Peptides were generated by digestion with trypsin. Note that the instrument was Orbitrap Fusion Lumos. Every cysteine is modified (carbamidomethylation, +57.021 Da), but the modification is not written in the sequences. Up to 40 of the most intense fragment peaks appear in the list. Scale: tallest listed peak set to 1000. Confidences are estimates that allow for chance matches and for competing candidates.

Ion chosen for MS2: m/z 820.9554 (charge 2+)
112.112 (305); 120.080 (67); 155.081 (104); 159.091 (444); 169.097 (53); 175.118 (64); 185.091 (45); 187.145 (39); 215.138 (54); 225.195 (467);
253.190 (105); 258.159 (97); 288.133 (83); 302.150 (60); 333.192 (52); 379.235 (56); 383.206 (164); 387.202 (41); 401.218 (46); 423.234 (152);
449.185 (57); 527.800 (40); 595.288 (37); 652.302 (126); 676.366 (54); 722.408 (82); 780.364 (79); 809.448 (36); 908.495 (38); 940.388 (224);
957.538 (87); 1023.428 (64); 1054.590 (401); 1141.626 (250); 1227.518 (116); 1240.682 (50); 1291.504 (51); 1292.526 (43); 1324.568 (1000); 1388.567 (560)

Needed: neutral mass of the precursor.
1639.896 Da, found by subtracting 1.00728 from the m/z and multiplying the difference by 2.

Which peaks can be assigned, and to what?
ion	m/z
y2	333.192
y5	676.366
y8	957.538
y9	1054.590
y9^2	527.800
y10	1141.626
y11	1240.682
b2	215.138
b3	401.218
b3-18	383.206
a2	187.145
int(PPAI)	379.235
int(TWV)	387.202
imm. W	159.091

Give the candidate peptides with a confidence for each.
#1 ITWVSPPAITLEWK | 99%

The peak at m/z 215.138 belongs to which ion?
m/z: 215.138 | Ion: b2 | Description: the first 2 residues (IT), charge 1+

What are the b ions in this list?
b2 and b3.

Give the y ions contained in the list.
y2, y5, y8, y9, y10 and y11.